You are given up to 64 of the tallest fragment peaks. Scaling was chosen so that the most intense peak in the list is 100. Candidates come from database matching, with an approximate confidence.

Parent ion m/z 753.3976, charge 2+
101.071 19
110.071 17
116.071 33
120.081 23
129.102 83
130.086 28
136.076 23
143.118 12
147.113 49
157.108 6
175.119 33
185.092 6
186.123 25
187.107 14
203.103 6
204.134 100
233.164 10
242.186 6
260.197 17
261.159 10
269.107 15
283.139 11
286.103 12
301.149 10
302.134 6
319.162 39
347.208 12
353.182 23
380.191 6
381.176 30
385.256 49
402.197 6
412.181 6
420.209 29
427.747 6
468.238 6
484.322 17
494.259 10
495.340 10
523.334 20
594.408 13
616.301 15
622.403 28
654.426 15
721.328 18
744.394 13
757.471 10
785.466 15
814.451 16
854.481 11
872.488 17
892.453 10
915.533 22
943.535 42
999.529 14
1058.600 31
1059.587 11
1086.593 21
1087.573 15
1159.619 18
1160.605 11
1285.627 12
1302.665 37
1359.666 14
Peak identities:
y1 +K	147.113
y2 +G	204.134
y3 +D	319.162
y4 +T	420.209
y7 +SAE(+14.02)	721.328
b5	523.334
b6 +V	622.403
b7 +Y	785.466
b9 +SA	943.535
b10 +E(+14.02)	1086.593
b12 +TD	1302.665
y1-18	129.102
y1-17	130.086
y2-18	186.123
y2-17	187.107
y3-18	301.149
y3-17	302.134
y4-18	402.197
b8-18	854.481
b8-18^2	427.747
a5	495.340
a6	594.408
a7	757.471
a10	1058.600
prec-18^2	744.394
immonium Y	136.076
Assignment: RGPLVVYSAE(+14.02)TDGK (90%)
Monoisotopic mass: 1504.7886 Da
Error: -5.2 ppm
Intensity explained: 54%
Bond coverage: 8 of 13
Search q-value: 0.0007
Protein match: 60S ribosomal protein L4-A (NCU03757, Q1K7B7)
Precursor neutral mass: 1504.781 Da

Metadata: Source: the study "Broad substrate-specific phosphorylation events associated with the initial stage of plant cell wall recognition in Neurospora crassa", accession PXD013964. The analysed material came from Neurospora crassa. Sample details: strain: FGSC 2489; genotype: wild type; medium: Vogel's salts, pre-grown on 2% sucrose; treatment: glucomannodextrins; dose: 2 mM; time: 2 minute. Cleaved with trypsin. Tandem mass spectra were obtained on Q Exactive.